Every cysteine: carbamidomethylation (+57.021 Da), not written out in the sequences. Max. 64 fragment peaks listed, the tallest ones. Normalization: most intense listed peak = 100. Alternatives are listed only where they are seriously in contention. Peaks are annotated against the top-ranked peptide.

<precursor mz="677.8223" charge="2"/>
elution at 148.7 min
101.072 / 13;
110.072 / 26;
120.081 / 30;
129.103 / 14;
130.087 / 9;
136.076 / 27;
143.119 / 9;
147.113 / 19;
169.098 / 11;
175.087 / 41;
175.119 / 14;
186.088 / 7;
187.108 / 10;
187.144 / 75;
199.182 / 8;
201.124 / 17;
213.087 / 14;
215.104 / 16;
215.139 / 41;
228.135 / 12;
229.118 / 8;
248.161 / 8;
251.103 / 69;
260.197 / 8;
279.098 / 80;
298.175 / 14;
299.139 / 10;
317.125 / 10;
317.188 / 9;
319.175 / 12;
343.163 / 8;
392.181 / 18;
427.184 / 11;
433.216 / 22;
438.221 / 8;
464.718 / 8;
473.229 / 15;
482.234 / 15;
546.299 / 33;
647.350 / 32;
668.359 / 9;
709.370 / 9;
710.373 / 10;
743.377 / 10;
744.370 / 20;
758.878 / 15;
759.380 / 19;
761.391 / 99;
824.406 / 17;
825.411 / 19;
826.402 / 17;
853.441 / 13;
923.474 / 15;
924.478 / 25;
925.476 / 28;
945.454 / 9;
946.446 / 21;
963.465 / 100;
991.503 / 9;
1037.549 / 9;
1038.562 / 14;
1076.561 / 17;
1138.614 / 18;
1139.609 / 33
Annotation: 136.08 immonium Y; 175.12 y1; 187.14 internal-TL-CO; 215.14 internal-TL; 228.14 internal-LN; 251.10 a2; 279.10 b2; 317.13 internal-W[Oxidation]N; 319.18 y3; 392.18 b3; 433.22 y4; 473.23 y8-H2O^2+; 482.23 y8^2+; 546.30 y5; 647.35 y6; 743.38 y7-H2O; 744.37 y7-NH3; 761.39 y7; 945.45 y8-H2O; 946.45 y8-NH3; 963.47 y8; 1076.56 y9
What it could be:
#1 DYIW[Oxidation]NTLNSGR, strong
Formula: C59H87N17O20; Calculated mass: 1353.6313 Da; Intensity explained: 55%; Bonds covered: 8 of 10; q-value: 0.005; Precursor neutral mass: 1353.630 Da

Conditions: Derived from Homo sapiens. Digestion was done with trypsin. How were the ions fragmented? By HCD.